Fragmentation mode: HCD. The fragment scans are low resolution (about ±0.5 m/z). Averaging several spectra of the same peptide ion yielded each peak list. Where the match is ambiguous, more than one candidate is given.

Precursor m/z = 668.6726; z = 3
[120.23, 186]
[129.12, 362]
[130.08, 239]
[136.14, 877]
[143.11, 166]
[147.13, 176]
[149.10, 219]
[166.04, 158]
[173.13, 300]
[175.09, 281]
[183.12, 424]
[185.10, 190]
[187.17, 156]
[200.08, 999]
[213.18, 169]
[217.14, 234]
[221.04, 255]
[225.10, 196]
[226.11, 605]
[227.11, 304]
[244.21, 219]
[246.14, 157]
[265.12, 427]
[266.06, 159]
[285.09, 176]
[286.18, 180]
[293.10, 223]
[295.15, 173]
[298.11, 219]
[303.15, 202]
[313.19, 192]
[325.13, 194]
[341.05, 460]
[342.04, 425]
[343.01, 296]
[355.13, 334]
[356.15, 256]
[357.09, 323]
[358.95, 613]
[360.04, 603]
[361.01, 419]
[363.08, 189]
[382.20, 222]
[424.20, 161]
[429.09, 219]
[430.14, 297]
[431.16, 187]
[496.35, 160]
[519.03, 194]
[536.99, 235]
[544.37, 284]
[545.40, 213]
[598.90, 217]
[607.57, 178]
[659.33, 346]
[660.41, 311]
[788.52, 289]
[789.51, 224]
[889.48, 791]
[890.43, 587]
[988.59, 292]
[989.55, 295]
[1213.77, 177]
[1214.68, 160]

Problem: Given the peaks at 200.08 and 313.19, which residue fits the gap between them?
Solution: The separation is 113.11, consistent with leucine or isoleucine (L/I) at residue mass 113.08.

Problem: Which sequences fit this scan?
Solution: AQISIYDPQVTEDQIQR 99%

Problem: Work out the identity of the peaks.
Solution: imm(Y) (136.14) | y1 (175.09) | b2-NH3 (183.12) | b2 (200.08) | a3 or y2-H2O (285.09) | y2-NH3 (286.18) | b3-H2O (295.15) | y2 (303.15) | b3 (313.19) | b4-H2O (382.20) | b5-NH3 (496.35) | y4 (544.37) | y10 2+ (607.57) | y5 (659.33) | y6 (788.52) | y7 (889.48) | y8 (988.59) | y10 (1213.77) | y10 M+1 (1214.68)

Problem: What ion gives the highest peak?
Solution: The signal at m/z 200.08 corresponds to b2, namely the first 2 residues (AQ), charge 1+.

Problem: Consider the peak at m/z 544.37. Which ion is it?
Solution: That's y4 at m/z 544.37, in other words the last 4 residues (QIQR), charge 1+.